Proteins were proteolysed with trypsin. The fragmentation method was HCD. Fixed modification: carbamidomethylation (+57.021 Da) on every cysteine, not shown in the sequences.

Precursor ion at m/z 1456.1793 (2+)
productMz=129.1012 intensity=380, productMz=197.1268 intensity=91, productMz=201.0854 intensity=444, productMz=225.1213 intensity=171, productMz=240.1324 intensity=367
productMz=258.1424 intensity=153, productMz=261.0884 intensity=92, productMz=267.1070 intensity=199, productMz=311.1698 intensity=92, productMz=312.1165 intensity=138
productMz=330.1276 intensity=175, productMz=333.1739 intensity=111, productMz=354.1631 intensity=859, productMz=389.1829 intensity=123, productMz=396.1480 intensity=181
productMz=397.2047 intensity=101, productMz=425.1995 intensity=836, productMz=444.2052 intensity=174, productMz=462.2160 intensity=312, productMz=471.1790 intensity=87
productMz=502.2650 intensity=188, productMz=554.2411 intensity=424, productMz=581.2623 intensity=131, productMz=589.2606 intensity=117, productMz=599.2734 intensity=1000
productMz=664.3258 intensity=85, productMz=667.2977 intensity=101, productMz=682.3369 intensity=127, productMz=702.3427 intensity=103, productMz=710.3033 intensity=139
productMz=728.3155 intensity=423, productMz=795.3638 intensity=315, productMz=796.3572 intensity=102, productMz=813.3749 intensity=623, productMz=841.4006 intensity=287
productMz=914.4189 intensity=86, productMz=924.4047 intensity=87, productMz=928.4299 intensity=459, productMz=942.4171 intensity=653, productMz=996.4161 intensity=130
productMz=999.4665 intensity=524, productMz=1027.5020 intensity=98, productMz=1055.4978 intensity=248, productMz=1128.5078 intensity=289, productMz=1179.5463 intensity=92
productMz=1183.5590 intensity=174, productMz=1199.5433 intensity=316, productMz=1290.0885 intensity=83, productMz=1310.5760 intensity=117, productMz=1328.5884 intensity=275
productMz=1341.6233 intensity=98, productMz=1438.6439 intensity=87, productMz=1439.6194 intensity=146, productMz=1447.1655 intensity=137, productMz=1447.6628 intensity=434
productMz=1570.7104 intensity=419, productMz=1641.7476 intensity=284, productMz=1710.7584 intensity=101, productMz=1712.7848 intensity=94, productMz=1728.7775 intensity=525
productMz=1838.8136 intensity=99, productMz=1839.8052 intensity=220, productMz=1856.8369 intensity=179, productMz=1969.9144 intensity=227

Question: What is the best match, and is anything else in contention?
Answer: [Gln->pyro-Glu]-QLEAEKMELQSALEEAEASLEHEEGK
Estimated confidence: almost certain
Close rivals: -

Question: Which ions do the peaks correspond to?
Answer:
y5+ 599.2734
b3+ 354.1631
b4+ 425.1995
b8+ 942.4171
b7+ 813.3749
y16+ 1728.7775
y9+ 999.4665
y8+ 928.4299
internal EA 201.0854
precursor-NH3++ 1447.6628
b5+ 554.2411
y6+ 728.3155
y14+ 1570.7104
y1-H2O+ 129.1012
internal EK-H2O 240.1324
y11+ 1199.5433
b7-H2O+ 795.3638
y4+ 462.2160
y10+ 1128.5078
y7+ 841.4006
y15+ 1641.7476
y12+ 1328.5884
b9+ 1055.4978
y18+ 1969.9144
y17-NH3+ 1839.8052
internal EH 267.1070
internal KMEL 502.2650
internal EHE 396.1480
y17+ 1856.8369
internal EAE 330.1276
b10+ 1183.5590
y4-H2O+ 444.2052
b2+ 225.1213
internal EK 258.1424
y13-H2O+ 1439.6194
y6-H2O+ 710.3033
internal EAE-H2O 312.1165
precursor-H2O++ 1447.1655
y5-H2O+ 581.2623
b6+ 682.3369
internal EKM 389.1829
y12-H2O+ 1310.5760
y3+ 333.1739
y16-H2O+ 1710.7584
a4+ 397.2047
y17-H2O+ 1838.8136
a9+ 1027.5020
b12+ 1341.6233
b15+ 1712.7848
internal ME 261.0884
y21++ 1179.5463
a2+ 197.1268
b8-H2O+ 924.4047
a8+ 914.4189
b6-H2O+ 664.3258
b23++ 1290.0885

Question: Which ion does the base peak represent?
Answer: m/z 599.2734 is assigned as y5+, that is, the last 5 residues (HEEGK), charge 1+.

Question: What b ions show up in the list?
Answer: b2, b3, b4, b5, b6, b7, b8, b9, b10, b12, b15 and b23.